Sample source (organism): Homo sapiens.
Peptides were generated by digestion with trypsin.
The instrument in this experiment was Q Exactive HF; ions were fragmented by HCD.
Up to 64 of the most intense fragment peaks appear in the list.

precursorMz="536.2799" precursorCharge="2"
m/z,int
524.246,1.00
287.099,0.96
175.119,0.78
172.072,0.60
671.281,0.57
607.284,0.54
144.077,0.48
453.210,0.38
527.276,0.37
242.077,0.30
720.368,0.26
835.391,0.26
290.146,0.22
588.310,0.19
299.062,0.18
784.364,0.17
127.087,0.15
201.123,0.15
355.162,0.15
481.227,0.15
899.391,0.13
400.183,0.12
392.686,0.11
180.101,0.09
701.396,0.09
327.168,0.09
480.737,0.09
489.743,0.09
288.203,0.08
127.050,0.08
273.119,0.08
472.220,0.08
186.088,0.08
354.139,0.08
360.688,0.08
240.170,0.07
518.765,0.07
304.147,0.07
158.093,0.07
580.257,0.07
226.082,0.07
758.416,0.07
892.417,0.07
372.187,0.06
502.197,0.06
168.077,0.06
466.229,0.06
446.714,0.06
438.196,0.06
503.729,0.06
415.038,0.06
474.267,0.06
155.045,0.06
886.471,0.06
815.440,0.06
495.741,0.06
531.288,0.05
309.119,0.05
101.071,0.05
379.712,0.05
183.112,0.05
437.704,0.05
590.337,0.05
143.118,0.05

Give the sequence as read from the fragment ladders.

The precursor's neutral mass is 1070.545 Da, given m/z 536.2799 and charge 2+.

The y-ion series, read from the C-terminus, with a start of 19.018 (water plus a proton):
y1 175.119: +156.101 = R
y2 288.203: +113.084 = L/I
y3 474.267: +186.064 = E(+57.02)
y4 588.310: +114.043 = N
y5 701.396: +113.086 = L/I
y6 815.440: +114.044 = N
y7 886.471: +71.031 = A
Subtract the last y ion from the whole peptide (MH+): 185.08 = a gap (could be A + N, or G + Q, in either order)

b ladder, read from the N-terminal end, beginning with a proton (1.007):
b2 186.088: +185.081 = a gap (could be A + N, or G + Q, in either order)
b(n) 784.364: +598.276 = an open gap
Whole peptide (MH+, less water) minus the last b ion: 269.18 = a gap (could be L/I + R, in either order)

Reading, N- to C-terminus: [185.081]ANLNE[Carbamidomethyl]LR (unresolved stretches are given as masses). Each L may be isoleucine.

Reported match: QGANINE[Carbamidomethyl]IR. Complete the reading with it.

- QG: calculated 185.080, observed 185.081
Total: 1070.547 Da calculated, 1070.545 Da from the precursor.

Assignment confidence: fairly confident
Assignments:
- a1+, 101.071
- a2+, 158.093
- b2-H2O+, 168.077
- y1+, 175.119
- b2+, 186.088
- y2+, 288.203
- b4-NH3+, 354.139
- y3+, 474.267
- prec-H2O++, 527.276
- y4+, 588.310
- y5+, 701.396
- b7+, 784.364
- y6+, 815.440
- y7+, 886.471